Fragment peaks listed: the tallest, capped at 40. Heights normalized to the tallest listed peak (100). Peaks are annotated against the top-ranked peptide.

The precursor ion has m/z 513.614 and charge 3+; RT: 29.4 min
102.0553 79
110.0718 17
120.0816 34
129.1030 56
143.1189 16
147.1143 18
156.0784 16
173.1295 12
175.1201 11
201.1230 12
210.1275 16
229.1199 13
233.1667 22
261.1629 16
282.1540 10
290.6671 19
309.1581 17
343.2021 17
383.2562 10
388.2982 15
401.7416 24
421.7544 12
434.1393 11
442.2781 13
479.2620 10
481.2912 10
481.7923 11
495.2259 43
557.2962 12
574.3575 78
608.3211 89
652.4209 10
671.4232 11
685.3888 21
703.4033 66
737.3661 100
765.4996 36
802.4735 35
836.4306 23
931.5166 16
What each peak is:
ion	m/z
E immonium	102.0553
y1-H2O	129.1030
y1	147.1143
EV-CO internal	201.1230
a3	210.1275
EV internal	229.1199
b4	309.1581
y6-H2O²⁺	343.2021
y3	388.2982
y7²⁺	401.7416
y5	574.3575
b6	608.3211
y6-H2O	685.3888
y6	703.4033
b7	737.3661
y7	802.4735
b8	836.4306
y8	931.5166
Peptide call: GT[Dehydrated]PAWLEVEGEKLK, probable, 85% or none of these, outside chance, 15%
Elemental formula: C71H111N17O21; Theoretical neutral mass: 1537.8140 Da; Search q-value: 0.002; From protein: Small ribosomal subunit protein uS4 (rpsD, A0A4P6HSP9); Location: 168-181; Observed mass: 1537.820 Da; Order not shown by the fragments: G1-A4, W5-L6, G10-E11, K12-L13

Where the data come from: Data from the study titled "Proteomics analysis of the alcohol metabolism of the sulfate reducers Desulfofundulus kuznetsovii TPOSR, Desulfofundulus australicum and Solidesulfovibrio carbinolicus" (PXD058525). Sample conditions: material: cells; genotype: wild type; treatment: electron donor: methanol; dose: 20 mM; medium: sulfate basal medium with cobalt and vitamin B12; time: mid-exponential phase. Cleaved with trypsin. The spectra come from Orbitrap Exploris 480, and fragmentation was by HCD.